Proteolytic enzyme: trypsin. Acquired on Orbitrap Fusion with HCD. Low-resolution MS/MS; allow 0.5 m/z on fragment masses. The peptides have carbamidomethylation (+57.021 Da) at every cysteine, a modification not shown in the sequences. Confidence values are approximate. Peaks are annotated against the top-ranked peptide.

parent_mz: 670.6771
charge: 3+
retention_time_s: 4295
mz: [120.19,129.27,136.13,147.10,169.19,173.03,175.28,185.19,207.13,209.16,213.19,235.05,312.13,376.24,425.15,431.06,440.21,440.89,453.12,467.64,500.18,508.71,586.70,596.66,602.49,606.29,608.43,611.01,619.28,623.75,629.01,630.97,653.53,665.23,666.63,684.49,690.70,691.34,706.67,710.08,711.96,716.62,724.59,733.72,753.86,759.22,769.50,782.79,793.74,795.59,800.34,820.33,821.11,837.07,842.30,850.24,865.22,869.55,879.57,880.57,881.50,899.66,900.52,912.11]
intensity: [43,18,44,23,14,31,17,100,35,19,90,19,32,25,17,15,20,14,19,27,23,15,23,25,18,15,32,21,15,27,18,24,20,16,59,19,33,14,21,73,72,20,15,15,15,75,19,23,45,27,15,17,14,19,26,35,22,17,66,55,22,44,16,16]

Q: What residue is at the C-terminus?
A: K (lysine).

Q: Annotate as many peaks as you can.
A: y1 = 147.10; y3(2+) = 175.28; y5 = 606.29; y7 = 842.30; y10(2+) = 586.70; y12(2+) = 711.96; y13(2+) = 793.74; y14(2+) = 850.24; y15(2+) = 899.66; b2 = 213.19; b3 = 312.13; b4 = 425.15; b11(2+) = 653.53; a2 = 185.19; immonium Y = 136.13

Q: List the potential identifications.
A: VLVLYYSSWGHVEQMAK (very strong, 99%)

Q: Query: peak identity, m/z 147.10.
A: The ion y1 accounts for m/z 147.10: the last residue (K), charge 1+.

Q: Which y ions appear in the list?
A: y1, y3, y5, y7, y10, y12, y13, y14 and y15.

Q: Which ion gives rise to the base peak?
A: The m/z 185.19 peak is a2, meaning the first 2 residues (VL), charge 1+, minus CO.

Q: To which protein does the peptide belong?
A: NAD(P)H dehydrogenase (quinone) (Mext_4280, A9VY95), residues 4 to 20.